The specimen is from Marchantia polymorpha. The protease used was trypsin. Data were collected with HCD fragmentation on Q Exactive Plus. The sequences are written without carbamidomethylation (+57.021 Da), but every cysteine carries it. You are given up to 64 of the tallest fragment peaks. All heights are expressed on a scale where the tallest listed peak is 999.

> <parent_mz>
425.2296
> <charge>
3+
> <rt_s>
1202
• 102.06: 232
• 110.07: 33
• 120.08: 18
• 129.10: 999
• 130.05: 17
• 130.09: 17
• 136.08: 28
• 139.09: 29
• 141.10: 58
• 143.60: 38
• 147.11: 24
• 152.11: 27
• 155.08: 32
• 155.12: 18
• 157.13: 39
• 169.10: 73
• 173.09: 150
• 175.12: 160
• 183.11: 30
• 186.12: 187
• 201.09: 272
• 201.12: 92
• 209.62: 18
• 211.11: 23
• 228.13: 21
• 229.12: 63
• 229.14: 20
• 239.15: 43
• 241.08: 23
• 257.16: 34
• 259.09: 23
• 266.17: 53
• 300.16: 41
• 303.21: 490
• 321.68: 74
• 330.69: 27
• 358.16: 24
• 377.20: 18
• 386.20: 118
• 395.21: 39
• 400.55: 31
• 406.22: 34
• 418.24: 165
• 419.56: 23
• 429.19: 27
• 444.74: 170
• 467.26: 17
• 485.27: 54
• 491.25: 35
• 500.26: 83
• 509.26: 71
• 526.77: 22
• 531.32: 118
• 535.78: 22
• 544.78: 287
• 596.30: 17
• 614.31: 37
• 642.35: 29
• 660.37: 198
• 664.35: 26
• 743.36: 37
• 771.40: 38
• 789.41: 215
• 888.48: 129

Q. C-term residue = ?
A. R, arginine.

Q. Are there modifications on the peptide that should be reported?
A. No, there is none to report.

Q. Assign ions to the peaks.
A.
175.12: y_1 +R
303.21: y_2 +K
152.11: y_2^2
418.24: y_3 +D
209.62: y_3^2
531.32: y_4 +L
266.17: y_4^2
660.37: y_5 +E
330.69: y_5^2
789.41: y_6 +E
395.21: y_6^2
888.48: y_7 +V
444.74: y_7^2
509.26: y_8^2 +E
544.78: y_9^2 +A
406.22: y_10^3 +K
186.12: b_2 +GK
257.16: b_3 +A
386.20: b_4 +E
485.27: b_5 +V
614.31: b_6 +E
743.36: b_7 +E
143.60: y_2-NH3^2
642.35: y_5-H2O
321.68: y_5-H2O^2
771.40: y_6-H2O
500.26: y_8-H2O^2
535.78: y_9-H2O^2
169.10: b_2-NH3
239.15: b_3-H2O
120.08: b_3-H2O^2
467.26: b_5-H2O
596.30: b_6-H2O
419.56: precursor-NH3^3
173.09: int(AE-CO)
201.09: int(AE)
201.12: int(EV-CO)
211.11: int(EV-H2O)
229.12: int(EV)
241.08: int(EE-H2O)
259.09: int(EE)
300.16: int(AEV)
358.16: int(EVE)
102.06: imm E

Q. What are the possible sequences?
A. GKAEVEELDKR
Assignment confidence: 99%